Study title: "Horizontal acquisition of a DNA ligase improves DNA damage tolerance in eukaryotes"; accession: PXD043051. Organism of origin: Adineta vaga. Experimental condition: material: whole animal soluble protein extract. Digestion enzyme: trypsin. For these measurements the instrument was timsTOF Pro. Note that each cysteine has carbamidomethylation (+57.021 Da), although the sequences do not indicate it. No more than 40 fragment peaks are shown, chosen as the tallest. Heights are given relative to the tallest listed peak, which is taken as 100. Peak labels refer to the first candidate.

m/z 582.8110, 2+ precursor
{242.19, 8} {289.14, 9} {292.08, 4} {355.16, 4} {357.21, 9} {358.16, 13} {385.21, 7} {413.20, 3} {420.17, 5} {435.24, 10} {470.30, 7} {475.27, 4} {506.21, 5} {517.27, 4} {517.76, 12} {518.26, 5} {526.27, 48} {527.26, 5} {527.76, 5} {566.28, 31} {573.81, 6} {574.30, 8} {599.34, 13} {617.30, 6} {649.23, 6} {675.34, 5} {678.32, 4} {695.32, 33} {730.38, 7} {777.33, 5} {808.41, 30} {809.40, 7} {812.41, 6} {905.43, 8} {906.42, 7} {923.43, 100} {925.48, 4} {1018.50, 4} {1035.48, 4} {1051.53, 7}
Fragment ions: 435.24 is y3 +CKK | 566.28 is y4 +M | 695.32 is y5 +E | 808.41 is y6 +L | 923.43 is y7 +D | 1051.53 is y8 +K | 526.27 is y8 2+ | 242.19 is b2 +LK | 357.21 is b3 +D | 470.30 is b4 +L | 599.34 is b5 +E | 730.38 is b6 +M | 1018.50 is b8 +CK | 905.43 is y7-H2O | 906.42 is y7-NH3 | 517.27 is y8-H2O 2+ | 517.76 is y8-NH3 2+ | 573.81 is prec-H2O 2+ | 574.30 is prec-NH3 2+ | 289.14 is int(CK) | 292.08 is int(MC) | 358.16 is int(DLE) | 420.17 is int(MCK)
Call: LKDLEMCKK
Assignment confidence: confident, 99%
Molecular formula: C49H89N13O15S2; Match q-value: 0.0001; Neutral mass: 1163.607 Da; Order taken from the database: C7-K8